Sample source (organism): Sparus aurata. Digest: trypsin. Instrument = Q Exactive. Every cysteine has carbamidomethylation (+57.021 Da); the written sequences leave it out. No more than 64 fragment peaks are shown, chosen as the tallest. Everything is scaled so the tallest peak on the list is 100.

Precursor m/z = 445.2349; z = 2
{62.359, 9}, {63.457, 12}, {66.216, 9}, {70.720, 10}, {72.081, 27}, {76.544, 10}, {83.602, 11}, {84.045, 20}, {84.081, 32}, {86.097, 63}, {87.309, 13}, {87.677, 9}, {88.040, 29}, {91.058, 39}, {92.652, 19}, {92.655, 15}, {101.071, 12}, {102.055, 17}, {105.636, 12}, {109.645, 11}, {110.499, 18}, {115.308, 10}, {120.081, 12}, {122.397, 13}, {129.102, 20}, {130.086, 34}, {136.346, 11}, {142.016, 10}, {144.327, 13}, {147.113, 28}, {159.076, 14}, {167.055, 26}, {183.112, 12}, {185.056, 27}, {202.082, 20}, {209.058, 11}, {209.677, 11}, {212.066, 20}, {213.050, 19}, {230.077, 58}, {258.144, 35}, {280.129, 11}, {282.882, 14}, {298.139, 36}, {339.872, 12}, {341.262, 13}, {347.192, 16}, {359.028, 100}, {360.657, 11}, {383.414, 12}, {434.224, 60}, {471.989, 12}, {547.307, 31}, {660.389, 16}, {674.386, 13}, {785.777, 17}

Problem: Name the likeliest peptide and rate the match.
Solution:
1. DNLLSAEK [confident, 99%]

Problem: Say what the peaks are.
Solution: 84.045 -> imm. E-18 | 84.081 -> imm. K-17 | 86.097 -> imm. L/I | 88.040 -> a(1) | 102.055 -> imm. E | 129.102 -> y(1)-18 | 130.086 -> y(1)-17 | 147.113 -> y(1) | 202.082 -> a(2) | 212.066 -> b(2)-18 | 213.050 -> b(2)-17 | 230.077 -> b(2) | 258.144 -> y(2)-18 | 347.192 -> y(3) | 434.224 -> y(4) | 547.307 -> y(5) | 660.389 -> y(6)